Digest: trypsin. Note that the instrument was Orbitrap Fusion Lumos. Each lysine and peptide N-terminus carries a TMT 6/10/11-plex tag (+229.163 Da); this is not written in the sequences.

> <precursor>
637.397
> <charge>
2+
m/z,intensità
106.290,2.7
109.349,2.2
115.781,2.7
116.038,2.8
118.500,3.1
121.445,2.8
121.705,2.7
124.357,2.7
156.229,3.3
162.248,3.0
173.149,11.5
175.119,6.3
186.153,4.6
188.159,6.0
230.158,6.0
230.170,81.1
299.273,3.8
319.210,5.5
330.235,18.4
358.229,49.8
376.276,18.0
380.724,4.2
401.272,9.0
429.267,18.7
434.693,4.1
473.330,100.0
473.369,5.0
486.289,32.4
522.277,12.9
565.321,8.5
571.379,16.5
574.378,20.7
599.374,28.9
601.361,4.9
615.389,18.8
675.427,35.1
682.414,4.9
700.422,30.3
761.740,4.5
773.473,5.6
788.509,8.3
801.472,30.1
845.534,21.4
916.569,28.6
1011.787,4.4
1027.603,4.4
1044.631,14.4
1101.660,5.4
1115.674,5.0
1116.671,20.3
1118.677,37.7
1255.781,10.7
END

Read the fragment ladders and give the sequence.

With m/z 637.397 and charge 2+, the precursor has a neutral mass of 1272.779 Da.

The y ions, taken from the C-terminus, build up from water plus a proton (19.018):
y1 376.276: +357.258 = K(+229.16)
y2 473.330: +97.054 = P
y3 574.378: +101.048 = T
y4 675.427: +101.049 = T
y5 788.509: +113.082 = L/I
y6 845.534: +57.025 = G
y7 916.569: +71.035 = A
Between the last y ion and the whole peptide (MH+): 357.22 = Q with the terminal +229.16

Here is the b series, read from the N-terminus and starting from a proton (1.007):
b1 358.229: +357.222 = Q with the terminal +229.16
b2 429.267: +71.038 = A
b3 486.289: +57.022 = G
b4 599.374: +113.085 = L/I
b5 700.422: +101.048 = T
b6 801.472: +101.050 = T
Between the last b ion and the whole peptide (MH+ - H2O): 454.30 = a gap consistent with K(+229.16) + P

Spectrum assigned to QAGITTPK (calc. 1272.781 Da). The steps do not tell L from I, so the letters chosen there are not shown by the ladders.

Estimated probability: 0.99
Assignments: y(1) (376.276); y(2) (473.330); y(3) (574.378); y(4) (675.427); y(5) (788.509); y(6) (845.534); y(7) (916.569); b(1) (358.229); b(2) (429.267); b(3) (486.289); b(4) (599.374); b(5) (700.422); b(6) (801.472); b(5)-18 (682.414); a(1) (330.235); a(2) (401.272); a(4) (571.379); a(6) (773.473); whole tag (230.170)